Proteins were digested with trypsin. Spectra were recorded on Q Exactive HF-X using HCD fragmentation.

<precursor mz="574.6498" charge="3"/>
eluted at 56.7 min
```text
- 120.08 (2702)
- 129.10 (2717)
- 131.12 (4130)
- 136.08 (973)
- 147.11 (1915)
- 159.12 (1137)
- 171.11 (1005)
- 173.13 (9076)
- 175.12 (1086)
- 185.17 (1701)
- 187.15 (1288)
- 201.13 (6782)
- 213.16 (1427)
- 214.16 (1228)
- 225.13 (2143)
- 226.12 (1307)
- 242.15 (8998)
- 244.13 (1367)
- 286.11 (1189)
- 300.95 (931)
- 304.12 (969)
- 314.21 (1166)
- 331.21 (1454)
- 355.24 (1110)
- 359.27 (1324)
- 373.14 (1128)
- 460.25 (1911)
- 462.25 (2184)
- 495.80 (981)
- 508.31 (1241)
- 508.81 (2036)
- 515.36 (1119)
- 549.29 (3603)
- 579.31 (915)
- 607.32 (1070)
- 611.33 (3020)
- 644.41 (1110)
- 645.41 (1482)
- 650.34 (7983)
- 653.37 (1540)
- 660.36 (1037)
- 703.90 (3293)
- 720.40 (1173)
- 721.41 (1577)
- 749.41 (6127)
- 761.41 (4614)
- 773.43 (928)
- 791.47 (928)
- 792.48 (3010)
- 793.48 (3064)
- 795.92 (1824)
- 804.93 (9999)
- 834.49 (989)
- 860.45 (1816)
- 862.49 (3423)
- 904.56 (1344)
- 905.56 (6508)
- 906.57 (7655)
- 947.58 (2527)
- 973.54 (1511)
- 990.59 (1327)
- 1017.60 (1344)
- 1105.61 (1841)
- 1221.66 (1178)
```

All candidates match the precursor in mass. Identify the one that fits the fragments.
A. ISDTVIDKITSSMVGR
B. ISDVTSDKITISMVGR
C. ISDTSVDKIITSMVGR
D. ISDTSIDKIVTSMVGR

Candidate D: ISDTSIDKIVTSMVGR.

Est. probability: 0.99
Fragment ions: y1 +R at 175.12, y3 +VG at 331.21, y4 +M at 462.25, y5 +S at 549.29, y6 +T at 650.34, y7 +V at 749.41, y8 +I at 862.49, y9 +K at 990.59, y9^2 at 495.80, y10 +D at 1105.61, y12^2 +SI at 653.37, y13^2 +T at 703.90, y14^2 +D at 761.41, y15^2 +S at 804.93, b2 +IS at 201.13, b8 at 860.45, b9 +I at 973.54, y15-18^2 at 795.92, a2 at 173.13, IV-28 internal at 185.17, IV internal at 213.16, DK internal at 244.13, SDT-18 internal at 286.11, SDT internal at 304.12, IVT internal at 314.21